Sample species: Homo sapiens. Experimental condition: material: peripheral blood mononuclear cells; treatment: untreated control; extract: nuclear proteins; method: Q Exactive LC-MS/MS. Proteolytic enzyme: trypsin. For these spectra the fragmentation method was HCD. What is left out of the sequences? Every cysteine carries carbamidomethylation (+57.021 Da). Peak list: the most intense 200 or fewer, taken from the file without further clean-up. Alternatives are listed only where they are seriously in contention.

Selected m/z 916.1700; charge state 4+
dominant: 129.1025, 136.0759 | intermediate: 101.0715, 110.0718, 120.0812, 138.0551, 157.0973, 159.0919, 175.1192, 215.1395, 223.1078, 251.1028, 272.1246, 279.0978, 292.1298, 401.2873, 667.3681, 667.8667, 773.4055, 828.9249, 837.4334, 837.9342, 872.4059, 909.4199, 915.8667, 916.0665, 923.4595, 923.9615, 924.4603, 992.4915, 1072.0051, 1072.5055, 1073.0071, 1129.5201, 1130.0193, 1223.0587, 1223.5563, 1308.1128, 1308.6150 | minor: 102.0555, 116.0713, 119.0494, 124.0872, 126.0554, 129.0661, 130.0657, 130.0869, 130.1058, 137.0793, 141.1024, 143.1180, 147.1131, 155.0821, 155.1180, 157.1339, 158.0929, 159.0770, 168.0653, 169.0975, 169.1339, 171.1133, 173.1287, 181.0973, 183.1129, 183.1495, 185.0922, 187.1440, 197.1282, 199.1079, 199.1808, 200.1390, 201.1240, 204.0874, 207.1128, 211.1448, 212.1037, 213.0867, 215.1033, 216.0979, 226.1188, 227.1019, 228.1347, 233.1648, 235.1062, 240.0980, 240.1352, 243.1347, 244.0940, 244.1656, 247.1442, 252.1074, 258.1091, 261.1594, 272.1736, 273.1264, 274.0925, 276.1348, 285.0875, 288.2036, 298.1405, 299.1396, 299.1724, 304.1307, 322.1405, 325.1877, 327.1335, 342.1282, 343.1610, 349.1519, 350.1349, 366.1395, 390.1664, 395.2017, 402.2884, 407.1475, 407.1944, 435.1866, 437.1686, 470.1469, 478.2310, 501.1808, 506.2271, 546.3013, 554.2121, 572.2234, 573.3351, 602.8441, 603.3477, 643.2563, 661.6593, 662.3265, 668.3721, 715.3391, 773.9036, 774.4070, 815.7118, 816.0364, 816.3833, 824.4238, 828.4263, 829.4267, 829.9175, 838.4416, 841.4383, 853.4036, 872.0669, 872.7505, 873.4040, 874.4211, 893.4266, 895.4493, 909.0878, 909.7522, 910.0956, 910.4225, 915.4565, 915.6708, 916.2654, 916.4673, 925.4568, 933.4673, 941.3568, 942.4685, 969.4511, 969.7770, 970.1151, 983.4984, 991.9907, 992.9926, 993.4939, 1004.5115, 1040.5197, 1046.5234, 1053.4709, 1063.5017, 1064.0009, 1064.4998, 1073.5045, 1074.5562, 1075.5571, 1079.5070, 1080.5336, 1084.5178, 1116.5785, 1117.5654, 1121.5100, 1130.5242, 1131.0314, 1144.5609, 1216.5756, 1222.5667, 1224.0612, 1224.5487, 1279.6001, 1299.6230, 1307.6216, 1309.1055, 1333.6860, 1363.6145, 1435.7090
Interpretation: GVDYASYYQGLWDCHGDQPDELSFQRGDLIR picked at isotope +1, probability 90%
Chemical formula: C161H230N44O53S; Calculated monoisotopic mass: 3659.6376 Da; Source protein: Src kinase-associated phosphoprotein 1 (SKAP1, Q86WV1); Protein positions: 292-322; Measured neutral mass: 3660.651 Da (M+1 peak); Order not shown by the fragments: G1-V2, S6-Q9, G10-L11, G16-D17, P19-D20, S23-R26, G27-D28
Fragment ions: 101.0715 [immonium Q], 102.0555 [immonium E], 110.0718 [immonium H], 120.0812 [immonium F], 129.1025 [a2], 130.1058 [a2 iso1], 136.0759 [immonium Y], 137.0793 [immonium Y iso1], 143.1180 [GL-CO internal], 157.0973 [b2], 158.0929 [y1-NH3], 159.0770 [AS internal], 159.0919 [immonium W], 171.1133 [GL internal], 173.1287 [LS-CO internal], 175.1192 [y1], 183.1129 [LS-H2O internal], 185.0922 [PD-CO internal], 201.1240 [LS internal], 207.1128 [YA-CO internal], 213.0867 [PD internal], 215.1033 [VD internal], 215.1395 [EL-CO internal], 216.0979 [DQ-CO internal], 223.1078 [SY-CO internal], 226.1188 [QP internal], 235.1062 [YA internal], 243.1347 [EL internal], 244.0940 [DQ internal], 251.1028 [SY internal], 252.1074 [SY internal iso1], 272.1246 [b3], 273.1264 [b3 iso1], 276.1348 [FQ internal], 279.0978 [DY internal], 288.2036 [y2], 292.1298 [YQ internal], 299.1396 [YY-CO internal], 299.1724 [QGL internal], 304.1307 [YAS-H2O internal], 322.1405 [YAS internal], 327.1335 [YY internal], 342.1282 [PDE internal], 349.1519 [YQG internal], 350.1349 [DYA internal], 401.2873 [y3], 402.2884 [y3 iso1], 407.1944 [a4], 435.1866 [b4], 437.1686 [DYAS internal], 470.1469 [DCHG internal], 478.2310 [a5], 506.2271 [b5], 546.3013 [y9++], 573.3351 [y5], 602.8441 [y10++], 603.3477 [y10++ iso1], 661.6593 [y17+++], 667.3681 [y11++], 667.8667 [y11++ iso1], 668.3721 [y11++ iso2], 773.4055 [y13++], 773.9036 [y13++ iso1], 774.4070 [y13++ iso2], 828.4263 [y14-H2O++], 828.9249 [y14-NH3++], 829.4267 [y14-NH3++ iso1], 837.4334 [y14++], 837.9342 [y14++ iso1], 838.4416 [y14++ iso2], 923.4595 [y16++], 923.9615 [y16++ iso1], 924.4603 [y16++ iso2], 991.9907 [y17++], 992.4915 [y17++ iso1], 992.9926 [y17++ iso2], 993.4939 [y17++ iso3], 1072.0051 [y18++], 1072.5055 [y18++ iso1], 1073.0071 [y18++ iso2], 1073.5045 [y18++ iso3], 1129.5201 [y19++], 1130.0193 [y19++ iso1], 1130.5242 [y19++ iso2], 1131.0314 [y19++ iso3], 1222.5667 [y20++], 1223.0587 [y20++ iso1], 1223.5563 [y20++ iso2], 1224.0612 [y20++ iso3], 1307.6216 [y22++], 1308.1128 [y22++ iso1], 1308.6150 [y22++ iso2], 1309.1055 [y22++ iso3]